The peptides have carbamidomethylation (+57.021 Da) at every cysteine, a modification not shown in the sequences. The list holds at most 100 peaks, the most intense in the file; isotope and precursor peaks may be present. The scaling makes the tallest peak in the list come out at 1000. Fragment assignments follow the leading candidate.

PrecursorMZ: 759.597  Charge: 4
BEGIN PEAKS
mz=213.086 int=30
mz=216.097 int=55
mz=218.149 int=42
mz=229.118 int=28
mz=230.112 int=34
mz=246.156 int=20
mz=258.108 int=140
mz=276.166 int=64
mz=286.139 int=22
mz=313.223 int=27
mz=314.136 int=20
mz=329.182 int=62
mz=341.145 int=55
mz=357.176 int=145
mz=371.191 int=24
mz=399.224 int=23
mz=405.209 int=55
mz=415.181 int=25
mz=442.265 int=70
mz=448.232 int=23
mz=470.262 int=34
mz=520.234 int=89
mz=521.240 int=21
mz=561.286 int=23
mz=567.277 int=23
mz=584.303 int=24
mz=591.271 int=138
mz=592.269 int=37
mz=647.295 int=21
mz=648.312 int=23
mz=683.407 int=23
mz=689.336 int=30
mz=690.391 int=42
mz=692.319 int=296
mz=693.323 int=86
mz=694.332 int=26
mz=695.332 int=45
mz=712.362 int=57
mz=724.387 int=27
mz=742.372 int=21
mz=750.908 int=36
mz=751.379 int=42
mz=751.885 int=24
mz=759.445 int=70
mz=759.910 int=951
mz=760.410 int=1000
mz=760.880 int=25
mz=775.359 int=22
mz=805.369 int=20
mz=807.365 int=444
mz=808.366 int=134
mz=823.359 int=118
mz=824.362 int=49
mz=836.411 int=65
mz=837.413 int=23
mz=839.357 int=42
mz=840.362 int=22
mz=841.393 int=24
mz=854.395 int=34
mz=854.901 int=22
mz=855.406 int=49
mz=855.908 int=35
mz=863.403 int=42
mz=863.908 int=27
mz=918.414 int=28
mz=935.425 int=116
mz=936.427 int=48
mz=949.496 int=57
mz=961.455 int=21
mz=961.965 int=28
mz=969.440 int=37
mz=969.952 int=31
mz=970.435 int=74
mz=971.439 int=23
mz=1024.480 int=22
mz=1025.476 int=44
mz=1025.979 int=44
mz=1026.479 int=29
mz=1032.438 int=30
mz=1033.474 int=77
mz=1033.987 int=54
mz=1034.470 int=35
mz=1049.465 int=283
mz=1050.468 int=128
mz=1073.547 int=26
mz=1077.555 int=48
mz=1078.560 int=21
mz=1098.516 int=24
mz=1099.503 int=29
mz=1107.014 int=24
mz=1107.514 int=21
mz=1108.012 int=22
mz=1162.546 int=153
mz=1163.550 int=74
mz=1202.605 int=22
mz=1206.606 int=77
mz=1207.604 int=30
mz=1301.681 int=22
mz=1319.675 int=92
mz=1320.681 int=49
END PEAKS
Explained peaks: {"276.166": "y2 +TR", "405.209": "y3 +E", "520.234": "y4 +D", "591.271": "y5 +A", "692.319": "y6 +T", "823.359": "y7 +M", "970.435": "y8 +F", "216.097": "b2 +SQ", "841.393": "b7", "863.403": "b15(2+)", "969.440": "b17(2+) +PD", "1033.474": "b18(2+) +Q", "1107.014": "b19(2+) +F", "854.395": "b15-H2O(2+)", "1024.480": "b18-H2O(2+)", "314.136": "internal EPS", "341.145": "internal PDQ", "415.181": "internal PSET", "521.240": "y4 M+1", "592.269": "y5 M+1", "693.323": "y6 M+1", "694.332": "y6 M+2", "824.362": "y7 M+1", "854.901": "b15-H2O(2+) M+1", "863.908": "b15(2+) M+1", "971.439": "y8 M+1", "1107.514": "b19(2+) M+1", "1108.012": "b19(2+) M+2"}
Candidates: {"SQEM[Oxidation]VHLVNKEPSETPDQFMTADETR": "55%", "SQEMVHLVNKEPSETPDQFM[Oxidation]TADETR": "40%"}
Observed mass: 3034.359 Da
Probable co-eluting peptide: AGEVINQPMMMAAR (2+, m/z 759.86): y2 246.156, b3 258.108, b4 357.176, y4 448.232, b5 470.262, b6 584.303, b7 712.362, y7 807.365, y8 935.425, y9 1049.465, y10 1162.546

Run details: Sampled organism(s): Cricetulus griseus. Cells were lysed in RIPA buffer with sonication, then digested with trypsin by semi-automated SP3. Peptides were separated by nano C18 reversed-phase LC with a 150 min gradient and analysed by Orbitrap DDA (top 20 HCD) in positive mode. Sample details: strain: CHO-K1 (monoclonal antibody producing); material: cells; medium: SFM-II; treatment: 37 °C (no shift). Peptides were generated by digestion with trypsin. Note that the data were acquired on Orbitrap Eclipse with HCD fragmentation.